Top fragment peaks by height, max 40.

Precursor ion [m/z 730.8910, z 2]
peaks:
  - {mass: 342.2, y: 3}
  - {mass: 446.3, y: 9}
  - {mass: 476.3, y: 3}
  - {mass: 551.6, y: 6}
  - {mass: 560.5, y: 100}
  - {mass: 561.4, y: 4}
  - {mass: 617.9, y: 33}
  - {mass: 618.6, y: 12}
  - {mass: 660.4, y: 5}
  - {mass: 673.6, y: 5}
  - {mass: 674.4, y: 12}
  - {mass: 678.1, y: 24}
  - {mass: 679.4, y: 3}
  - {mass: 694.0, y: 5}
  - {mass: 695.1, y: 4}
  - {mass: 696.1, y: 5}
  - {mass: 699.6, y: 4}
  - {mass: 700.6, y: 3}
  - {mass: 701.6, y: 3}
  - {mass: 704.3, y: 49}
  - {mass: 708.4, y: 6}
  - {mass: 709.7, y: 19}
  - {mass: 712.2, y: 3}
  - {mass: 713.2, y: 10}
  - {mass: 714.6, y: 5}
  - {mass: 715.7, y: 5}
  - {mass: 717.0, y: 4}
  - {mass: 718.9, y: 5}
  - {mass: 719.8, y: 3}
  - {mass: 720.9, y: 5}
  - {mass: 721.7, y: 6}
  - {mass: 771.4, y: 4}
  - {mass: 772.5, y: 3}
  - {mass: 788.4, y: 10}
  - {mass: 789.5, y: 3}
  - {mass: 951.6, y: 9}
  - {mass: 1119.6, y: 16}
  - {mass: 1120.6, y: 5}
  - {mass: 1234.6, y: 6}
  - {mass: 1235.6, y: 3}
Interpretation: ILDPAYQVDK(+57.02)GGK
Confidence: more likely than not, 65%
Next best: ILDPAYQVDKGGK(+57.02) (less likely, 5%); another sequence or form (less likely, 30%)
Observed mass: 1459.767 Da
Assignments (best match): 560.5 -> y10^2+ | 617.9 -> y11^2+ | 1119.6 -> y10 | 674.4 -> y12^2+ | 788.4 -> y7 | 446.3 -> y4 | 951.6 -> y8 | 1234.6 -> y11 | 1120.6 -> y10 isotope | 660.4 -> y6 | 771.4 -> y7-17 | 342.2 -> b3 | 1235.6 -> y11 isotope | 476.3 -> y8^2+ | 789.5 -> y7 isotope

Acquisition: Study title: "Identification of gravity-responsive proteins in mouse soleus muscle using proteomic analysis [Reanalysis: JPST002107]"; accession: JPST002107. Taxon: Mus musculus. Conditions of this sample: strain: C57BL/6J; material: soleus muscle; treatment: hindlimb unloading. Proteins were cut into peptides with trypsin. Analysis was carried out on LTQ Orbitrap Elite. MS2 resolution: low (0.5 m/z tolerance).